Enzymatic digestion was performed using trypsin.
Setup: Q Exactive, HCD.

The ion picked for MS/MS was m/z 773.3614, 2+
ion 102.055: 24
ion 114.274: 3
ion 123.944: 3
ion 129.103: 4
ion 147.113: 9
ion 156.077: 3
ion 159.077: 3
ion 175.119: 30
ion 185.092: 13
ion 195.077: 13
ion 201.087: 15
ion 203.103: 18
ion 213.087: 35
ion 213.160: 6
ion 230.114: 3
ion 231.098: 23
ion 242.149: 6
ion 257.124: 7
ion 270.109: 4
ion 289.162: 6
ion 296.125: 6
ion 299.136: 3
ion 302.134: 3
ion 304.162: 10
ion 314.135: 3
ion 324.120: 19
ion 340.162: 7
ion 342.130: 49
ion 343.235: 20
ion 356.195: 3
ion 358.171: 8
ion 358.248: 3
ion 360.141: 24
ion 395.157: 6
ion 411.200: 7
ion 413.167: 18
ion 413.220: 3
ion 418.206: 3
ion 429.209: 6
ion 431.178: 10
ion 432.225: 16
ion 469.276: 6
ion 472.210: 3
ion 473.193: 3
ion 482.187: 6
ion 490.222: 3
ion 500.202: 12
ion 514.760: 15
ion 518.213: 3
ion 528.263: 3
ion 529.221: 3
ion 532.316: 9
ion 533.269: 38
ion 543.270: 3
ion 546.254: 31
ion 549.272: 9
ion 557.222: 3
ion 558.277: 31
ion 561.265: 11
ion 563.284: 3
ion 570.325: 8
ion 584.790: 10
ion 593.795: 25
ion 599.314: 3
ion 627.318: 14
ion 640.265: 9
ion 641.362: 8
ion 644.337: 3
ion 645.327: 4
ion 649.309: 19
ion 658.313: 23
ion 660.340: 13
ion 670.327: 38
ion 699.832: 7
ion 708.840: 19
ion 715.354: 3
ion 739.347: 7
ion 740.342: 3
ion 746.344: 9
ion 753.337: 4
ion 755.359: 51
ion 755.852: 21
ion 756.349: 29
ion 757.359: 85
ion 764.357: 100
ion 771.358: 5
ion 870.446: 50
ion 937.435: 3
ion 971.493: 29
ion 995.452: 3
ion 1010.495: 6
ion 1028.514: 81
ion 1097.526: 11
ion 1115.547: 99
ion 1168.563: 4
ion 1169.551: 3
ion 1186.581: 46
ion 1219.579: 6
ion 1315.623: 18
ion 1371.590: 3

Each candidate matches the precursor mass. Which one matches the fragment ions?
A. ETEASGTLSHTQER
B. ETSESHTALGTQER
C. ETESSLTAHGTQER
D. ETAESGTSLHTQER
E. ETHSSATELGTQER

ETEASGTLSHTQER, choice A. Ion matches (b and y): 21 for A, 9 for B, 12 for C, 19 for D and 9 for E.

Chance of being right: 0.99
Identified fragments: 175.119 is y1; 304.162 is y2; 432.225 is y3; 533.269 is y4; 670.327 is y5; 757.359 is y6; 870.446 is y7; 971.493 is y8; 1028.514 is y9; 514.760 is y9++; 1115.547 is y10; 558.277 is y10++; 1186.581 is y11; 593.795 is y11++; 1315.623 is y12; 658.313 is y12++; 708.840 is y13++; 231.098 is b2; 360.141 is b3; 431.178 is b4; 518.213 is b5; 739.347 is y6-H2O; 1010.495 is y9-H2O; 1097.526 is y10-H2O; 549.272 is y10-H2O++; 1168.563 is y11-H2O; 1169.551 is y11-NH3; 584.790 is y11-H2O++; 649.309 is y12-H2O++; 699.832 is y13-H2O++; 213.087 is b2-H2O; 342.130 is b3-H2O; 413.167 is b4-H2O; 500.202 is b5-H2O; 557.222 is b6-H2O; 771.358 is b8-H2O; 995.452 is b10-H2O; 102.055 is a1; 203.103 is a2; 764.357 is parent-H2O++; 159.077 is int. AS; 201.087 is int. EA; 230.114 is int. TQ; 302.134 is int. TEA